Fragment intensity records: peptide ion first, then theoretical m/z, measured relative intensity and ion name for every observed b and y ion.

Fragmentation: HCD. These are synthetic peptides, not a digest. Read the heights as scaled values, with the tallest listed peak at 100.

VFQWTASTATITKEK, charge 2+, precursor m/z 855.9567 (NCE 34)
147.113 50 y1
247.144 64 b2
375.203 100 b3
404.250 24 y3
505.298 48 y4
525.295 12 y10^2
561.282 19 b4
618.382 25 y5
719.430 17 y6
732.888 14 y13^2
790.467 18 y7
891.515 32 y8
978.547 71 y9
1049.584 78 y10
1150.631 85 y11
1336.711 83 y12

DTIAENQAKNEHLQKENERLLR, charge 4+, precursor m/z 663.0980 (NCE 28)
175.119 16 y1
217.082 18 b2
330.166 8 b3
401.203 4 b4
479.276 5 y11^3
486.243 3 b9^2
593.339 3 y9^2
603.003 3 y14^3
607.786 3 b11^2
626.682 6 y15^3
649.881 5 y10^2
676.315 9 b12^2
707.382 21 y17^3
718.410 15 y11^2
732.857 3 b13^2
750.396 36 y18^3
774.075 100 y19^3
811.770 30 y20^3
839.953 7 y13^2

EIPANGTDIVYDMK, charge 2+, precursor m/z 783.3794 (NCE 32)
147.113 17 y1
243.134 12 b2
278.153 56 y2
393.180 23 y3
556.244 64 y4
582.288 2 b6
655.312 31 y5
662.316 100 y12^2
718.858 1 y13^2
768.396 33 y6
883.423 19 y7
984.471 12 y8
1041.492 35 y9
1155.535 57 y10
1226.572 36 y11
1323.625 31 y12

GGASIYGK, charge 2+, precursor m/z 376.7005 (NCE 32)
115.050 26 b2
147.113 36 y1
186.087 12 b3
204.134 85 y2
273.119 6 b4
367.198 100 y3
480.282 25 y4
567.314 57 y5
638.351 11 y6

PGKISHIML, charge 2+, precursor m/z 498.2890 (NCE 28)
132.102 19 y1
155.081 9 b2
263.142 67 y2
283.176 11 b3
310.679 21 b6^2
367.221 94 b7^2
396.261 11 b4
421.252 4 y7^2
432.742 100 b8^2
449.763 4 y8^2
483.293 4 b5
600.317 13 y5
620.352 38 b6
713.401 12 y6
733.436 62 b7
841.496 10 y7
864.476 9 b8
898.518 31 y8

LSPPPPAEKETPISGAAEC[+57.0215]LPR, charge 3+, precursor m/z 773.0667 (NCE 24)
175.119 1 y1
201.123 4 b2
272.172 6 y2
298.176 82 b3
385.256 3 y3
395.229 3 b4
480.732 3 y9^2
492.282 3 b5
523.779 2 b10^2
545.286 8 y4
574.303 13 b11^2
585.800 26 y11^2
622.830 3 b12^2
636.324 4 y12^2
679.372 8 b13^2
722.888 6 b14^2
745.366 17 y6
751.398 3 b15^2
764.893 7 y14^2
786.917 3 b16^2
789.414 4 b8
816.403 8 y7
822.436 4 b17^2
873.425 18 y8
913.459 21 y17^2
960.457 31 y9
961.986 52 y18^2
1010.512 100 y19^2
1073.541 3 y10
1147.599 9 b11
1170.594 16 y11
1271.641 3 y12

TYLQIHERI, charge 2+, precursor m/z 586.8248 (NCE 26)
265.118 89 b2
288.203 11 y2
378.202 22 b3
398.227 12 y6^2
417.246 23 y3
454.769 100 y7^2
506.261 18 b4
521.277 25 b8^2
536.301 24 y8^2
554.305 80 y4
619.345 12 b5
667.389 53 y5
756.404 12 b6
795.447 80 y6
908.531 88 y7

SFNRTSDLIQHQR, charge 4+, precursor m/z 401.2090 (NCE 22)
175.119 2 y1
220.622 2 y3^2
235.108 6 b2
253.130 1 b4^2
284.651 2 y4^2
303.178 4 y2
303.653 1 b5^2
341.193 4 y5^2
397.735 8 y6^2
404.683 1 b7^2
418.562 3 y10^3
440.236 12 y3
455.249 6 y7^2
456.576 100 y11^3
461.225 1 b8^2
498.765 5 y8^2
505.599 32 y12^3
549.289 2 y9^2
568.295 15 y4
606.299 1 b5
681.379 1 y5
684.361 1 y11^2
808.358 1 b7
921.442 1 b8